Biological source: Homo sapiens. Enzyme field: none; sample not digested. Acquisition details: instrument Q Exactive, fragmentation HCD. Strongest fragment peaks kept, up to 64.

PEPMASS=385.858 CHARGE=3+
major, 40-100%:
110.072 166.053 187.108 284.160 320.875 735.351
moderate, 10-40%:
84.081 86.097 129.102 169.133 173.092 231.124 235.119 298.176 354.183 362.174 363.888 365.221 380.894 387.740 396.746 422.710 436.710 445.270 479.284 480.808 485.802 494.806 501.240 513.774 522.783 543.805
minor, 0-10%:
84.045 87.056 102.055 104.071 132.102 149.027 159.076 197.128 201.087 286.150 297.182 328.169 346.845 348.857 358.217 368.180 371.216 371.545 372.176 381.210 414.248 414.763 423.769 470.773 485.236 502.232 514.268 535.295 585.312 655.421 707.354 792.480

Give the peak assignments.
187.108 is y2 +PA, 284.160 is y3 +P, 328.169 is y6 2+ +PHH, 286.150 is b2 +RE, 501.240 is b4 +TN, 735.351 is b6 +PH, 368.180 is b6 2+, 436.710 is b7 2+ +H, 485.236 is b8 2+ +P, 707.354 is a6, 372.176 is int(PHH), 84.045 is imm. E-H2O, 87.056 is imm. N, 102.055 is imm. E, 110.072 is imm. H

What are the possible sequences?
RETNPHHPPA - highly likely, 90%
Probably mixed in: REKLKHPVM[Oxidation] (3+), giving 166.053 is y1, 362.174 is y3, 414.248 is b3, 655.421 is b5, 792.480 is b6